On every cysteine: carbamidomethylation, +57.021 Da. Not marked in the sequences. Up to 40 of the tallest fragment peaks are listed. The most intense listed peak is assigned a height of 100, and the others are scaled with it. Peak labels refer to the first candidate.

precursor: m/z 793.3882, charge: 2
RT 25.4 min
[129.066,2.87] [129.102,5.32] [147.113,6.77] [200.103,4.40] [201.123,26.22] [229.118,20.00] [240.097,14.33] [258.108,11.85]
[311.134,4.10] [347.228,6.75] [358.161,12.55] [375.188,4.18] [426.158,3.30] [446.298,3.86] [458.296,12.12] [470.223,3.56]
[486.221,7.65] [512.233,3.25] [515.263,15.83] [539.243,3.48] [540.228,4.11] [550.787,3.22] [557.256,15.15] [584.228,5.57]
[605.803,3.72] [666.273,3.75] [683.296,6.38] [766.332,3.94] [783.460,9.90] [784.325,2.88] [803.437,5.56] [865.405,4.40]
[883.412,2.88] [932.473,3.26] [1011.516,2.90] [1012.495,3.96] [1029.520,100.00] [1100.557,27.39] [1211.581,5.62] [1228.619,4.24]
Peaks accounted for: {"y9": 1029.520, "y10": 1100.557, "a2": 201.123, "b2": 229.118, "y9++": 515.263, "b5": 557.256, "int EQ-H2O": 240.097, "b3": 358.161, "int EQ": 258.108, "b4": 486.221, "y1": 147.113, "y3": 347.228, "int PENNEV": 683.296, "y11-NH3": 1211.581, "int PENNE": 584.228, "y1-H2O": 129.102, "int QA": 200.103, "y11": 1228.619, "b5-NH3": 540.228, "y9-NH3": 1012.495, "b7-NH3": 766.332, "y4": 446.298, "y11-H2O++": 605.803, "b5-H2O": 539.243, "y8": 932.473, "y10++": 550.787, "y9-H2O": 1011.516}
Peptide candidates:
* DLEQAPENNEVTVK	confident
Chemical formula: C66H108N18O27 | Monoisotopic mass: 1584.7631 Da | Intensity explained: 84% | Bond coverage: 8 of 13 | Neutral mass: 1584.762 Da | Order taken from the database: D1-L2, E7-E10, T12-V13

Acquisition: The peptides come from proteins digested with trypsin. Which fragmentation method? HCD.